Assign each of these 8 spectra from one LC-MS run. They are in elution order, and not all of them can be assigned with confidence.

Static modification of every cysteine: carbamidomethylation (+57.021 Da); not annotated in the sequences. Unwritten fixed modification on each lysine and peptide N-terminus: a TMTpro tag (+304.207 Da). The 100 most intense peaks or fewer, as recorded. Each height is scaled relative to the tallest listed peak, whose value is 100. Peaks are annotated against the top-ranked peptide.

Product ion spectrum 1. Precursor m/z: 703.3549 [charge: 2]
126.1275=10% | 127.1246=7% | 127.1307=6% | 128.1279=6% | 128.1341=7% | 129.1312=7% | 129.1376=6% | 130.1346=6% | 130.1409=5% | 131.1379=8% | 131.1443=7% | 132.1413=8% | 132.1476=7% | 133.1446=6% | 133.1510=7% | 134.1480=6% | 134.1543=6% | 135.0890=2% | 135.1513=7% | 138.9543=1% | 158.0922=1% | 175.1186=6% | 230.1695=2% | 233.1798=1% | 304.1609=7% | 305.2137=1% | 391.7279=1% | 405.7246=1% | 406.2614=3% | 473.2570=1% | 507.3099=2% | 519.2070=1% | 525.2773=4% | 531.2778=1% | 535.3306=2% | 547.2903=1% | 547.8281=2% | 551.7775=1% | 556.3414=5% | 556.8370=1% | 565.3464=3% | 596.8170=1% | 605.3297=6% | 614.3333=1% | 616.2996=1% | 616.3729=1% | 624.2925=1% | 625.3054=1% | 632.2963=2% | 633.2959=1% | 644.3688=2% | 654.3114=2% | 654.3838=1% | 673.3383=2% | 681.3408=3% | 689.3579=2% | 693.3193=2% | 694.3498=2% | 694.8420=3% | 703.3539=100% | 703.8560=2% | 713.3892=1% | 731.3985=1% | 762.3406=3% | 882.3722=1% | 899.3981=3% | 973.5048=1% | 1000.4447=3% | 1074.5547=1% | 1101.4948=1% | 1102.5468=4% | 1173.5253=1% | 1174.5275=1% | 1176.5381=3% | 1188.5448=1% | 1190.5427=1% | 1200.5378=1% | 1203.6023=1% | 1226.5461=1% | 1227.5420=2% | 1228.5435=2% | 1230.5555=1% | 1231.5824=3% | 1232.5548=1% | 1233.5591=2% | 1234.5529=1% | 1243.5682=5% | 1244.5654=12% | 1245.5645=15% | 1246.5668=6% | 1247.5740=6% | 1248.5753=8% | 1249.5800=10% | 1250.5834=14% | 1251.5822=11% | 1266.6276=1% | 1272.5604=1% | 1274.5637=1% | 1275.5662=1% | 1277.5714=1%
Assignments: tag reporter 126.1275; tag reporter 127.1246; tag reporter 127.1307; tag reporter 128.1279; tag reporter 128.1341; tag reporter 129.1312; tag reporter 129.1376; tag reporter 130.1346; tag reporter 130.1409; tag reporter 131.1379; tag reporter 131.1443; tag reporter 132.1413; tag reporter 132.1476; tag reporter 133.1446; tag reporter 133.1510; tag reporter 134.1480; tag reporter 134.1543; tag reporter 135.1513; y1-17 158.0922; y1 175.1186; y2 304.1609; tag ion 305.2137; b5^2 405.7246; b1 406.2614; b2 507.3099; int PYEE 519.2070; b7^2 551.7775; b8^2 616.2996; a3 616.3729; b3 644.3688; y5 693.3193; precursor-18^2 694.3498; precursor-17^2 694.8420; precursor^2 703.3539; precursor^2 iso1 703.8560; b4 713.3892; y6 762.3406; y7-17 882.3722; y7 899.3981; b6 973.5048; y8 1000.4447; a7 1074.5547; b7 1102.5468; a8 1203.6023; b8 1231.5824
Proposed peptide: TTHS[Dehydrated]PYEER
How sure: fairly high
Precursor error: -0.4 ppm; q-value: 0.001; Protein: Putative RNA-binding protein 15B (RBM15B, Q8NDT2)

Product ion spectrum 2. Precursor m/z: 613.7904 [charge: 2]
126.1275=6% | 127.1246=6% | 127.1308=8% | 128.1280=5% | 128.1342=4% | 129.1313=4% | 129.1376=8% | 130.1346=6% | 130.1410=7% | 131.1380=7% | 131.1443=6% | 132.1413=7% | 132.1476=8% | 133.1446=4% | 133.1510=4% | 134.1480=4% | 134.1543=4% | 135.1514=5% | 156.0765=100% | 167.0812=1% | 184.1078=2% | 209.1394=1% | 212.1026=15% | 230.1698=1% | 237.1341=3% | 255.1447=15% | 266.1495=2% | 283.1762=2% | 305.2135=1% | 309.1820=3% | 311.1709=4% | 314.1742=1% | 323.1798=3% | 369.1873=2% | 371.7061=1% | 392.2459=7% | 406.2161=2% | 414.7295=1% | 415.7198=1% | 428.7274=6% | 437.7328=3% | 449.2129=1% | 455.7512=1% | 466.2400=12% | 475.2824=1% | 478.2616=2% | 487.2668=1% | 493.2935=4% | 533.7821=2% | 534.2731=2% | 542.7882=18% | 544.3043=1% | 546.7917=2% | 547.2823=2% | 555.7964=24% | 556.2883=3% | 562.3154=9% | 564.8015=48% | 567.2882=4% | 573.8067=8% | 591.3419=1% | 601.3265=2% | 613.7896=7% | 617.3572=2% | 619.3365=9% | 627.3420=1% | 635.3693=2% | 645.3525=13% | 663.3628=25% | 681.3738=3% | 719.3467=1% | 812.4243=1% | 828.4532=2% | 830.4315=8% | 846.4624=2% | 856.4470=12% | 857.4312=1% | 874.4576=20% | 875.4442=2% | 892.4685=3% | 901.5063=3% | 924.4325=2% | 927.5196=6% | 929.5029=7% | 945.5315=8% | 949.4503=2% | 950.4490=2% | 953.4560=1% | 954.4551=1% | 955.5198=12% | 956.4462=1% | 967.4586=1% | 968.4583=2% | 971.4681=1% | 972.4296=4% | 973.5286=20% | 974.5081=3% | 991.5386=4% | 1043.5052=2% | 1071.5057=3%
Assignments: tag reporter 126.1275; tag reporter 127.1246; tag reporter 127.1308; tag reporter 128.1280; tag reporter 128.1342; tag reporter 129.1313; tag reporter 129.1376; tag reporter 130.1346; tag reporter 130.1410; tag reporter 131.1380; tag reporter 131.1443; tag reporter 132.1413; tag reporter 132.1476; tag reporter 133.1446; tag reporter 133.1510; tag reporter 134.1480; tag reporter 134.1543; tag reporter 135.1514; y1 156.0765; int PN-28 184.1078; int PN 212.1026; y2-18 237.1341; y2 255.1447; tag ion 305.2135; int PNV 311.1709; y3 369.1873; b1 392.2459; y4-17 449.2129; y4 466.2400; b2-18 475.2824; b2 493.2935; b3-98 562.3154; precursor-98^2 564.8015; y5 567.2882; precursor^2 613.7896; b4-98 663.3628; b6-98 874.4576; b6 972.4296; b7-98 973.5286; a7 1043.5052; b7 1071.5057
Proposed peptide: STS[Phospho]TPNVH
How sure: fairly high
Precursor error: -0.2 ppm; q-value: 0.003; Peptide ends: one end was not made by the enzyme

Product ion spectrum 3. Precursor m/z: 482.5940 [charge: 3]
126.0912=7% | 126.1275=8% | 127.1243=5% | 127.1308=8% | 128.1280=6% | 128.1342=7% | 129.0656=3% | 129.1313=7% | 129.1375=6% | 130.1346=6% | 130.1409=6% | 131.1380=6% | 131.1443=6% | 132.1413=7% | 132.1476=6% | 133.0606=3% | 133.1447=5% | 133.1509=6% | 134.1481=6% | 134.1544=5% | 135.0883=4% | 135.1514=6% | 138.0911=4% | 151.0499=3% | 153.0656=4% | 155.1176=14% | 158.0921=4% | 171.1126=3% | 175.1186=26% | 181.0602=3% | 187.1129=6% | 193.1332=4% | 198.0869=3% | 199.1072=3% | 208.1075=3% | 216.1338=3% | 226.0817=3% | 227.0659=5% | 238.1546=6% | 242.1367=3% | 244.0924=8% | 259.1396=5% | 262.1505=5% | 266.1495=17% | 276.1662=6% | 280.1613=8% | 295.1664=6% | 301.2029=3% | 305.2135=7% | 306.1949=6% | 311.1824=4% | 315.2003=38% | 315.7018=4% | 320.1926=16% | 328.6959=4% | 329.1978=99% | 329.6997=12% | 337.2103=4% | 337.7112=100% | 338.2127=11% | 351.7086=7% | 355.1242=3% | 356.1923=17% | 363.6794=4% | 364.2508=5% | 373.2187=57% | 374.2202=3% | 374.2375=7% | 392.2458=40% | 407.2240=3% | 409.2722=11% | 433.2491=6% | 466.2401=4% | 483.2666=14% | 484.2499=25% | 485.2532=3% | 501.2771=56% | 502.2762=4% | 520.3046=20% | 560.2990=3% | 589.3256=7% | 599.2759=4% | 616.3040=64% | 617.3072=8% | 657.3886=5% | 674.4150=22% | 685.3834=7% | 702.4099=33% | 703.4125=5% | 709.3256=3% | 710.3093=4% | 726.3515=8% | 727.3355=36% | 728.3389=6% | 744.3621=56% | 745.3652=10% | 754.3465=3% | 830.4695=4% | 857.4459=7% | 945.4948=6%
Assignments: tag reporter 126.1275; tag reporter 127.1243; tag reporter 127.1308; tag reporter 128.1280; tag reporter 128.1342; tag reporter 129.1313; tag reporter 129.1375; tag reporter 130.1346; tag reporter 130.1409; tag reporter 131.1380; tag reporter 131.1443; tag reporter 132.1413; tag reporter 132.1476; tag reporter 133.1447; tag reporter 133.1509; tag reporter 134.1481; tag reporter 134.1544; tag reporter 135.1514; y1-17 158.0921; int PT-28 171.1126; y1 175.1186; y3^2 187.1129; int QS[Dehydrated] 198.0869; int PT 199.1072; y4-18^2 242.1367; int QD 244.0924; y2-17 259.1396; y2 276.1662; tag ion 305.2135; y3-17 356.1923; y6-18^2 363.6794; a1 364.2508; y3 373.2187; y3 iso1 374.2202; b1 392.2458; y4-18 483.2666; y4-17 484.2499; y4-17 iso1 485.2532; y4 501.2771; y4 iso1 502.2762; b2 520.3046; b3 589.3256; y5-17 599.2759; y5 616.3040; y5 iso1 617.3072; a4 674.4150; b4-17 685.3834; b4 702.4099; b4 iso1 703.4125; y6-18 726.3515; y6-17 727.3355; y6-17 iso1 728.3389; y6 744.3621; y6 iso1 745.3652; b5 830.4695; y7 857.4459; b6 945.4948
Proposed peptide: SQS[Dehydrated]LQDQPTR
How sure: fairly high
Precursor error: +0.5 ppm; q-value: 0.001; Protein: Misshapen-like kinase 1 (MINK1, Q8N4C8)

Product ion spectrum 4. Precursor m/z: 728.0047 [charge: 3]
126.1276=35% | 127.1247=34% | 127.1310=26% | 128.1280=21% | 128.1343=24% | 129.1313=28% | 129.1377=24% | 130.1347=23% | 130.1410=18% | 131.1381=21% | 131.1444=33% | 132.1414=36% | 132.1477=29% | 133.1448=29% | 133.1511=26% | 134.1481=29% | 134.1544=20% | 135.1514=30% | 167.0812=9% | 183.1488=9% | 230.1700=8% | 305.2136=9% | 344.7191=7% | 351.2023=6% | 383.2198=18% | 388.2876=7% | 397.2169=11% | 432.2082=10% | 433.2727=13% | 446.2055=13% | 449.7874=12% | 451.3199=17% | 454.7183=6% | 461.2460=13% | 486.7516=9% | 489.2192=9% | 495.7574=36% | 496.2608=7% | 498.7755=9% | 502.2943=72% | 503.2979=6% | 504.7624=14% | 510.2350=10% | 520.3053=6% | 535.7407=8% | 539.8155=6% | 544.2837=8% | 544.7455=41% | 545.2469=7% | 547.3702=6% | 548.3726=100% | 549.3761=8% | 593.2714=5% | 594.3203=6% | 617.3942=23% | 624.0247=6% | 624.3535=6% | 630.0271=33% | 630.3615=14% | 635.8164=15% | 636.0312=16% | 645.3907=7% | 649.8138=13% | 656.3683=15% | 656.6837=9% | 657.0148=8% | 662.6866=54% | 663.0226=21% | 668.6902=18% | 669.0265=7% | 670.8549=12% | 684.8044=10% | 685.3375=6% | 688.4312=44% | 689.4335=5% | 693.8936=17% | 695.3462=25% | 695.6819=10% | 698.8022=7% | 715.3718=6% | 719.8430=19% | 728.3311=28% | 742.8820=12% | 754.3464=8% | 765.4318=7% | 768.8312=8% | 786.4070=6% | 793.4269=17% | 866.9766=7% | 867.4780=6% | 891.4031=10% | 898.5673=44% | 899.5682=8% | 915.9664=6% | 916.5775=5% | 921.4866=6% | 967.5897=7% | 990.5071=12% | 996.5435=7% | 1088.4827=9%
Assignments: tag reporter 126.1276; tag reporter 127.1247; tag reporter 127.1310; tag reporter 128.1280; tag reporter 128.1343; tag reporter 129.1313; tag reporter 129.1377; tag reporter 130.1347; tag reporter 130.1410; tag reporter 131.1381; tag reporter 131.1444; tag reporter 132.1414; tag reporter 132.1477; tag reporter 133.1448; tag reporter 133.1511; tag reporter 134.1481; tag reporter 134.1544; tag reporter 135.1514; tag ion 305.2136; y4-98^2 344.7191; b5-98^2 397.2169; b1 433.2727; b5^2 446.2055; y6-98^2 449.7874; y1 451.3199; b6-98^2 461.2460; y6^2 498.7755; b2-98 502.2943; b2-98 iso1 503.2979; b6^2 510.2350; b7-98^2 544.7455; b7-98^2 iso1 545.2469; y2 548.3726; y2 iso1 549.3761; b8-98^2 593.2714; y3-98 617.3942; b9-98^2 649.8138; b4-98 656.3683; b10-98^2 685.3375; y4-98 688.4312; y4-98 iso1 689.4335; precursor-98^3 695.3462; precursor-98^3 iso1 695.6819; b9^2 698.8022; y3 715.3718; y11-98^2 742.8820; b4 754.3464; b11-98^2 768.8312; y4 786.4070; b5-98 793.4269; b5 891.4031; y6-98 898.5673; y6-98 iso1 899.5682; b6-98 921.4866; y6 996.5435; b7-98 1088.4827
Proposed peptide: QS[Phospho]PGHQS[Phospho]PLAS[Phospho]PK
How sure: high
Precursor error: +0.2 ppm; Protein: Zinc finger protein 687 (ZNF687, Q8N1G0)

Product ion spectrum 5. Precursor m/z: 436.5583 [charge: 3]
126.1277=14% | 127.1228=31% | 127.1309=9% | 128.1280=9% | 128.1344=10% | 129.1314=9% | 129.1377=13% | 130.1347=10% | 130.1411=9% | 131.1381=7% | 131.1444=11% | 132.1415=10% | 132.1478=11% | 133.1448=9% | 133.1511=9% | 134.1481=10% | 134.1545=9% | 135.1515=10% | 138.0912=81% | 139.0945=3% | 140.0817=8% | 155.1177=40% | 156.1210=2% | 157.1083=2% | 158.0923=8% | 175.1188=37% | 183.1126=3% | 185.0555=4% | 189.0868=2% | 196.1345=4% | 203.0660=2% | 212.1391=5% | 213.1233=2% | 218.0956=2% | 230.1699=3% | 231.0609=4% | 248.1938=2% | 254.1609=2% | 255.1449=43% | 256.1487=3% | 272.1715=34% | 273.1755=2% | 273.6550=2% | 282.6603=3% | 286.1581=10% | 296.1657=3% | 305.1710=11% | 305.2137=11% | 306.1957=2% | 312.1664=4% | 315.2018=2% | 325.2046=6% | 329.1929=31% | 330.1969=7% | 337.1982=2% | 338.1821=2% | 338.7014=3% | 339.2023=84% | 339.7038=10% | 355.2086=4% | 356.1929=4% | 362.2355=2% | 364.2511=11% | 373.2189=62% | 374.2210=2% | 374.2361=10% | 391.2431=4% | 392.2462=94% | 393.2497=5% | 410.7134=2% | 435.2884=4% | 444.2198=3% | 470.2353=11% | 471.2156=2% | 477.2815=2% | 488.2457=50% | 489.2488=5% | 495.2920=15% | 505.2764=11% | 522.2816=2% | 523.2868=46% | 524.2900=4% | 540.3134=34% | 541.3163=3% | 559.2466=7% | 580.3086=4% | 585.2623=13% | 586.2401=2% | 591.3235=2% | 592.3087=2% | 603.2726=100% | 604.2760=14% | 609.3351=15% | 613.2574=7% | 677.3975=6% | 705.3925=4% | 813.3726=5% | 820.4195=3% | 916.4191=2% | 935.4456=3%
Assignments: tag reporter 126.1277; tag reporter 127.1228; tag reporter 127.1309; tag reporter 128.1280; tag reporter 128.1344; tag reporter 129.1314; tag reporter 129.1377; tag reporter 130.1347; tag reporter 130.1411; tag reporter 131.1381; tag reporter 131.1444; tag reporter 132.1415; tag reporter 132.1478; tag reporter 133.1448; tag reporter 133.1511; tag reporter 134.1481; tag reporter 134.1545; tag reporter 135.1515; int S[Dehydrated]I-28 155.1177; int S[Dehydrated]I-28 iso1 156.1210; y1-18 157.1083; y1-17 158.0923; y1 175.1188; int S[Dehydrated]I 183.1126; int DD-28 203.0660; int DD 231.0609; y2-18 254.1609; y2-17 255.1449; y2-17 iso1 256.1487; y2 272.1715; y2 iso1 273.1755; tag ion 305.2137; y3-18 355.2086; y3-17 356.1929; a1 364.2511; y3 373.2189; y3 iso1 374.2210; b1 392.2462; b1 iso1 393.2497; y4-18 470.2353; y4-17 471.2156; y4 488.2457; y4 iso1 489.2488; a2 495.2920; b2-18 505.2764; b2 523.2868; b2 iso1 524.2900; y5-18 585.2623; b3 592.3087; y5 603.2726; y5 iso1 604.2760; a4 677.3975; b4 705.3925; b5 820.4195; y8 916.4191; b6 935.4456
Proposed peptide: SMS[Dehydrated]IDDTPR
How sure: fairly high
Precursor error: +1.4 ppm; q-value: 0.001; Protein: Dedicator of cytokinesis protein 7 (DOCK7, Q96N67)

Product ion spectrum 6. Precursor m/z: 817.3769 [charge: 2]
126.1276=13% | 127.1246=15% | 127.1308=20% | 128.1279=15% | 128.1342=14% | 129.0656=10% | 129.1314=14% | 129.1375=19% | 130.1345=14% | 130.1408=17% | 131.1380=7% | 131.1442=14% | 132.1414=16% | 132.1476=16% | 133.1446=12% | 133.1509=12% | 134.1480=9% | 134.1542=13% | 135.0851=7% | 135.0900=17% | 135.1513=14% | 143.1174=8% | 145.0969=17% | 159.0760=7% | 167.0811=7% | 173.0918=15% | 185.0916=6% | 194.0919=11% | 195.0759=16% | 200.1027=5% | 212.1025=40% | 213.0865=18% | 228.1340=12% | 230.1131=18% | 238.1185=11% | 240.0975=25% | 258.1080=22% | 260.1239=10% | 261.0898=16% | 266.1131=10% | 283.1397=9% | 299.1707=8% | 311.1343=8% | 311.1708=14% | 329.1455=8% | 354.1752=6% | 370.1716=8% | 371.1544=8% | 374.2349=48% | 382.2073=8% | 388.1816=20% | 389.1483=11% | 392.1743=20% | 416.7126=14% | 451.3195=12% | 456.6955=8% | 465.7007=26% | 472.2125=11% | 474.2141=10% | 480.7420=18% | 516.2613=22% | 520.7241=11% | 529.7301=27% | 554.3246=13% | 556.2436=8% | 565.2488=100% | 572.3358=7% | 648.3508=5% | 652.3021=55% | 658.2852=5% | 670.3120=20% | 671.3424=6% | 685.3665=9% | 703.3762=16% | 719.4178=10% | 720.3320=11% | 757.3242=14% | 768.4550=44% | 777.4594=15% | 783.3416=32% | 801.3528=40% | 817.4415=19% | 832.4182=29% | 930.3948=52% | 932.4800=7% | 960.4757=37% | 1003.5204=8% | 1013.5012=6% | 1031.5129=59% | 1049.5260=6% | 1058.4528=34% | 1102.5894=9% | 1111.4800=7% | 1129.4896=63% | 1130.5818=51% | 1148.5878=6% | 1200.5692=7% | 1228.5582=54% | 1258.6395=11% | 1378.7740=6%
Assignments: tag reporter 126.1276; tag reporter 127.1246; tag reporter 127.1308; tag reporter 128.1279; tag reporter 128.1342; tag reporter 129.1314; tag reporter 129.1375; tag reporter 130.1345; tag reporter 130.1408; tag reporter 131.1380; tag reporter 131.1442; tag reporter 132.1414; tag reporter 132.1476; tag reporter 133.1446; tag reporter 133.1509; tag reporter 134.1480; tag reporter 134.1542; tag reporter 135.1513; int TA-28 145.0969; y2-18 159.0760; int TA 173.0918; int QA 200.1027; int QT-18 212.1025; int VQ 228.1340; int QT 230.1131; int EQ-18 240.0975; int EQ 258.1080; y3-18 260.1239; int ME 261.0898; int QAV 299.1707; int EQA-18 311.1343; int EQA 329.1455; y4-18 388.1816; int MEQ 389.1483; b1 472.2125; b3-98 572.3358; b3-18 652.3021; int PTMEQA 658.2852; b3 670.3120; b4-98 703.3762; b4-18 783.3416; b4 801.3528; b5-98 832.4182; b5 930.3948; b6-98 960.4757; b7-98 1031.5129; b6 1058.4528; b7-18 1111.4800; b7 1129.4896; b8-98 1130.5818; a8 1200.5692; b8 1228.5582; b9-98 1258.6395
Proposed peptide: S[Phospho]PTMEQAVQTAS
How sure: high
Precursor error: +0.1 ppm; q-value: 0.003; Protein: Protein LSM14 homolog A (LSM14A, Q8ND56); Peptide ends: one end was not made by the enzyme

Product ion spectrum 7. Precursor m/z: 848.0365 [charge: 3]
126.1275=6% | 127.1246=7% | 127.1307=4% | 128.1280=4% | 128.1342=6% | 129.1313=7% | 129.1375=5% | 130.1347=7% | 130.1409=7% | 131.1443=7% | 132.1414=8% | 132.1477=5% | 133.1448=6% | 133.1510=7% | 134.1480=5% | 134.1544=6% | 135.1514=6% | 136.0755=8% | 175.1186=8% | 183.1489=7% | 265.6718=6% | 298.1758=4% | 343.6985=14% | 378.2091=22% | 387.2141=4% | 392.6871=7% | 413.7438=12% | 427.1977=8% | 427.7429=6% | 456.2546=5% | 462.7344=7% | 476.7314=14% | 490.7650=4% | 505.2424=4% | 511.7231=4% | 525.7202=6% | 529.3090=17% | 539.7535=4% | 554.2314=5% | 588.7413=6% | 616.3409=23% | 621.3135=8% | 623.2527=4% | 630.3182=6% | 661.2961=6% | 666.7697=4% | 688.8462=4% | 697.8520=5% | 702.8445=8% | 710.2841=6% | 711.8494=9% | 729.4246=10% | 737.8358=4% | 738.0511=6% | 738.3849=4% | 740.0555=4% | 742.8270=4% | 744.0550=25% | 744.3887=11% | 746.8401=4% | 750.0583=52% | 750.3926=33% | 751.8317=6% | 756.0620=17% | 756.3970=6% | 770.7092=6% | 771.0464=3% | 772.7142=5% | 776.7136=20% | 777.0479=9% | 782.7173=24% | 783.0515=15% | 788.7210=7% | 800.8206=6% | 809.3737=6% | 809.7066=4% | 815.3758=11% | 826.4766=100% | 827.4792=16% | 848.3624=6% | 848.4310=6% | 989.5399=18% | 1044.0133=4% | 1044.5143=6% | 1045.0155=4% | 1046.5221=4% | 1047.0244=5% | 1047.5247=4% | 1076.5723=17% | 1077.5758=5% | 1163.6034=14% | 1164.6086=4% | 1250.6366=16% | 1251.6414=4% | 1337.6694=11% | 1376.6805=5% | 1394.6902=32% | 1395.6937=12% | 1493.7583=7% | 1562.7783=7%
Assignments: tag reporter 126.1275; tag reporter 127.1246; tag reporter 127.1307; tag reporter 128.1280; tag reporter 128.1342; tag reporter 129.1313; tag reporter 129.1375; tag reporter 130.1347; tag reporter 130.1409; tag reporter 131.1443; tag reporter 132.1414; tag reporter 132.1477; tag reporter 133.1448; tag reporter 133.1510; tag reporter 134.1480; tag reporter 134.1544; tag reporter 135.1514; immonium Y 136.0755; y1 175.1186; b2-98^2 265.6718; int PIS 298.1758; b4-98^2 392.6871; y8^2 413.7438; b6-98^2 525.7202; y5 529.3090; b7-98^2 554.2314; y6 616.3409; y14-18^2 688.8462; y14^2 697.8520; y7 729.4246; precursor-98^3 815.3758; y8 826.4766; y8 iso1 827.4792; y9 989.5399; y10 1076.5723; y10 iso1 1077.5758; y11 1163.6034; y11 iso1 1164.6086; y12 1250.6366; y12 iso1 1251.6414; y13 1337.6694; y14-18 1376.6805; y14 1394.6902; y14 iso1 1395.6937; y15 1493.7583; y16-98 1562.7783
Proposed peptide: S[Phospho]RSS[Phospho]S[Phospho]VGSSSSYPISPAVSR
How sure: medium
Close rivals: S[Phospho]RS[Phospho]SS[Phospho]VGSSSSYPISPAVSR (very low)
These differ only in where the modification sits.
Protein: Plectin (PLEC, Q15149)

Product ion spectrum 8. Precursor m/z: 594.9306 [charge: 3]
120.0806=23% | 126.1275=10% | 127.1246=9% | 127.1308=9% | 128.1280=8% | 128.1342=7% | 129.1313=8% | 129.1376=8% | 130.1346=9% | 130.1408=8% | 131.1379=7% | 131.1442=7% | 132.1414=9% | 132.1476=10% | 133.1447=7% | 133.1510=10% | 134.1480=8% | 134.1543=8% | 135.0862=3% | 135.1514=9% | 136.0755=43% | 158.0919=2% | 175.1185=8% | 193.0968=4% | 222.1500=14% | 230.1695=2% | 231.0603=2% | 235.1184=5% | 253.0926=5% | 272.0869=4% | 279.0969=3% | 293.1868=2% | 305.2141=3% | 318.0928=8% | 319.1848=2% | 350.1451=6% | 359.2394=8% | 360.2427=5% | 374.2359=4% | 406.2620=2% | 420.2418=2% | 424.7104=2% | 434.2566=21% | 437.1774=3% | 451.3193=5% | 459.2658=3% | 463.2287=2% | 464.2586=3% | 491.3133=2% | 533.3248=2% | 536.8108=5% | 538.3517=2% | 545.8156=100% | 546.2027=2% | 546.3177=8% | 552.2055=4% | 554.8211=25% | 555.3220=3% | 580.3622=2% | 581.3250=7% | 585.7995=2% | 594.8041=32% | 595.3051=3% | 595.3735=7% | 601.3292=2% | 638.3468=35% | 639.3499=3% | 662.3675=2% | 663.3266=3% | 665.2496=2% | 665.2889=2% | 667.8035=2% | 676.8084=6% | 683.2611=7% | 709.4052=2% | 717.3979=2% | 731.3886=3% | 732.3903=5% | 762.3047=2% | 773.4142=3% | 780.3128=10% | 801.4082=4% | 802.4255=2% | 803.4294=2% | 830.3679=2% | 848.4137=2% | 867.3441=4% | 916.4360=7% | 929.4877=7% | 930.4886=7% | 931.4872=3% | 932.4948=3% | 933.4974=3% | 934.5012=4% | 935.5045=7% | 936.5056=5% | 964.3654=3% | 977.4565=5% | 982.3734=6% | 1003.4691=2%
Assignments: immonium F 120.0806; tag reporter 126.1275; tag reporter 127.1246; tag reporter 127.1308; tag reporter 128.1280; tag reporter 128.1342; tag reporter 129.1313; tag reporter 129.1376; tag reporter 130.1346; tag reporter 130.1408; tag reporter 131.1379; tag reporter 131.1442; tag reporter 132.1414; tag reporter 132.1476; tag reporter 133.1447; tag reporter 133.1510; tag reporter 134.1480; tag reporter 134.1543; tag reporter 135.1514; immonium Y 136.0755; tag ion 305.2141; y3 318.0928; int PHD 350.1451; a1 406.2620; b1 434.2566; int DSPH 437.1774; int PHDL 463.2287; y5 546.2027; b2 581.3250; b3 638.3468; b3 iso1 639.3499; y6-18 665.2496; b9-18^2 667.8035; b9^2 676.8084; y6 683.2611; y7-18 762.3047; a4 773.4142; y7 780.3128; b4 801.4082; y8 867.3441; b5 916.4360; y9-18 964.3654; y9 982.3734; b6 1003.4691
Proposed peptide: EFGYDSPHDLDS[Dehydrated]D
How sure: medium

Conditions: The sample was taken from Homo sapiens. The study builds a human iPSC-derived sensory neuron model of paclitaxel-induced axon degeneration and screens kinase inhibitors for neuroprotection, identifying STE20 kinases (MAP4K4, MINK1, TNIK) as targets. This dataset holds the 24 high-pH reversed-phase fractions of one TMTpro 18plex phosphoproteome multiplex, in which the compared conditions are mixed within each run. Sample conditions: run type: fraction series; extract: Fe-NTA phosphopeptide enrichment; fraction: 7. The proteins were cleaved with trypsin. The instrument in this experiment was Orbitrap Ascend; ions were fragmented by HCD.